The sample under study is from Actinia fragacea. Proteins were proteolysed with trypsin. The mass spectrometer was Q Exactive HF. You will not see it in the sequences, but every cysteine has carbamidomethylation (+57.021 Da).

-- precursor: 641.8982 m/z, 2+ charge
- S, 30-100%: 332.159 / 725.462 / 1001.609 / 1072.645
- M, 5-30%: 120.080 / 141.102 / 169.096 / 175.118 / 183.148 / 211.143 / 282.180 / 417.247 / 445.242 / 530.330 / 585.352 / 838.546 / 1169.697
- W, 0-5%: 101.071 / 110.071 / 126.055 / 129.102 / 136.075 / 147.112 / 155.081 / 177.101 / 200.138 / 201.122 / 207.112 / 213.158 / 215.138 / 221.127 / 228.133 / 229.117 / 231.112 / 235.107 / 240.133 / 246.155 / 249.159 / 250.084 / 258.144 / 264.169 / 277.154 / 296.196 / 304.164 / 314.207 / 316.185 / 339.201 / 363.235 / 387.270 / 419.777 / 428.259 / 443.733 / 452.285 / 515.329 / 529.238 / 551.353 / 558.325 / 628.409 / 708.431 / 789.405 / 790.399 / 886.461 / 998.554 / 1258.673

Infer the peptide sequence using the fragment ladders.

The precursor appears at m/z 641.8982 with charge 2+; its neutral mass is 1281.782 Da.

y ions: C-terminus first, starting mass water plus a proton (19.018):
y1 175.118: +156.100 = R
y3 387.270: +212.152 = maybe L/I + V; order not shown
y4 515.329: +128.059 = Q
y5 628.409: +113.080 = L/I
y6 725.462: +97.053 = P
y7 838.546: +113.084 = L/I
y8 1001.609: +163.063 = Y
y9 1072.645: +71.036 = A
y10 1169.697: +97.052 = P
MH+ minus the last y ion: 113.09 = L/I

b series, read from the N-terminus, starting from a proton (1.007):
b2 211.143: +210.136 = maybe L/I + P; order not shown
b3 282.180: +71.037 = A
b4 445.242: +163.062 = Y
b5 558.325: +113.083 = L/I

These steps get as far as LPAYLPLQ[212.152]R, leaving the gaps open. Each L may be isoleucine.

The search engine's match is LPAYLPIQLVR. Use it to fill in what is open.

LV accounts for the 212.152 gap (calc. 212.152).
The whole peptide comes to 1281.781 Da, against 1281.782 measured.

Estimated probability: 99%
Peak labels: 175.118 (y1 +R), 387.270 (y3 +LV), 515.329 (y4 +Q), 628.409 (y5 +I), 725.462 (y6 +P), 363.235 (y6 2+), 838.546 (y7 +L), 419.777 (y7 2+), 1001.609 (y8 +Y), 1072.645 (y9 +A), 1169.697 (y10 +P), 585.352 (y10 2+), 211.143 (b2 +LP), 282.180 (b3 +A), 445.242 (b4 +Y), 558.325 (b5 +L), 708.431 (y6-NH3), 264.169 (b3-H2O), 183.148 (a2), 417.247 (a4), 530.330 (a5), 141.102 (internal PA-CO), 169.096 (internal PA), 207.112 (internal AY-CO), 213.158 (internal LV), 235.107 (internal AY), 249.159 (internal YL-CO), 277.154 (internal YL), 332.159 (internal PAY), 339.201 (internal PIQ), 452.285 (internal LPIQ), 551.353 (internal PIQLV), 101.071 (immonium Q), 136.075 (immonium Y)